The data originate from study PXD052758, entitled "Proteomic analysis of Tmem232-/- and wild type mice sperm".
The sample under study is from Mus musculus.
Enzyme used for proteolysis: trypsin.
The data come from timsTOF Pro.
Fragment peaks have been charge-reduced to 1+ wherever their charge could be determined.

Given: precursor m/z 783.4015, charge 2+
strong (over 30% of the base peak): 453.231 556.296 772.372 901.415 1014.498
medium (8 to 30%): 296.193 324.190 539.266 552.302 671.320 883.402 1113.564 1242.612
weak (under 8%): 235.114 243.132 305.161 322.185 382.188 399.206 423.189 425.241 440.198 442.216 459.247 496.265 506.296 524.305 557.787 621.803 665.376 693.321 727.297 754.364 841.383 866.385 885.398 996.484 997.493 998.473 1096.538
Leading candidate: (-17.03)-QVIEVLETDPHFR (prob. 99%)
Formula: C71H108N18O22
Calculated mass: 1564.7886 Da
Precursor error: -0.1 ppm
Backbone bonds with an ion: 9 of 12
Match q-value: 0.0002
Organism: Mus musculus
Neutral mass: 1564.788 Da
Residues the ladder does not order: Q1-I3, F12-R13
Fragment assignments: 243.132 (int(IE)) | 296.193 (a3+) | 305.161 (y2-NH3+) | 322.185 (y2+) | 324.190 (b3+) | 382.188 (int(PHF)) | 425.241 (a4+) | 442.216 (y3-NH3+) | 453.231 (b4+) | 459.247 (y3+) | 524.305 (a5+) | 539.266 (y4-NH3+) | 552.302 (b5+) | 556.296 (y4+) | 621.803 (y10++) | 665.376 (b6+) | 671.320 (y5+) | 754.364 (y6-H2O+) | 772.372 (y6+) | 883.402 (y7-H2O+) | 901.415 (y7+) | 996.484 (y8-H2O+) | 997.493 (y8-H2O+ M+1) | 1014.498 (y8+) | 1096.538 (y9-NH3+) | 1113.564 (y9+) | 1242.612 (y10+)